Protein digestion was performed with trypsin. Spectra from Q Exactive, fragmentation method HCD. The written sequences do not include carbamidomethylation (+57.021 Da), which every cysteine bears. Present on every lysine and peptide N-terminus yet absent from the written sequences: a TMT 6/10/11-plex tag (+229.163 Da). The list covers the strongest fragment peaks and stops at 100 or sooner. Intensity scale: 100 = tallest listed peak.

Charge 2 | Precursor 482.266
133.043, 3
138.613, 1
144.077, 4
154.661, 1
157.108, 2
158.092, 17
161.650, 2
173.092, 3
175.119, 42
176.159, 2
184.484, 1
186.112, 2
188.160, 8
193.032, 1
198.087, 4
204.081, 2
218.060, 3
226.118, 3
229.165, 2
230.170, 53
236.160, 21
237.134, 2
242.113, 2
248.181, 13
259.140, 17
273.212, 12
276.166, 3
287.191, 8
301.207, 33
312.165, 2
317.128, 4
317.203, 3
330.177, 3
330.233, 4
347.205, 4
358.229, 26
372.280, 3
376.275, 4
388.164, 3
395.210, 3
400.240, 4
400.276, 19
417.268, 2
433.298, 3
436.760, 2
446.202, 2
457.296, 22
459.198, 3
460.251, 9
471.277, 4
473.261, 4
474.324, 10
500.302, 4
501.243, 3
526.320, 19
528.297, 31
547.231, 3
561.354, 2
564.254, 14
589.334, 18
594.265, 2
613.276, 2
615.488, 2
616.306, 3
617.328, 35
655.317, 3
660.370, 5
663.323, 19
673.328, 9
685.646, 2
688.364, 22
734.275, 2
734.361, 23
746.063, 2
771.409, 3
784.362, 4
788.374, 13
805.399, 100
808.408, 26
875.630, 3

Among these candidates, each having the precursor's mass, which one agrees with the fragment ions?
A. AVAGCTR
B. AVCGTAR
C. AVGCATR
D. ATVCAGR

Option C: AVGCATR.

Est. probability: 0.98
Explained peaks: 175.119 y1, 276.166 y2, 347.205 y3, 564.254 y5, 663.323 y6, 301.207 b1, 400.276 b2, 457.296 b3, 617.328 b4, 688.364 b5, 157.108 y1-H2O, 158.092 y1-NH3, 259.140 y2-NH3, 330.177 y3-NH3, 547.231 y5-NH3, 771.409 b6-H2O, 273.212 a1, 372.280 a2, 589.334 a4, 660.370 a5, 473.261 parent-H2O++, 317.128 internal VGC, 388.164 internal VGCA, 133.043 immonium C(cam), 230.170 tag ion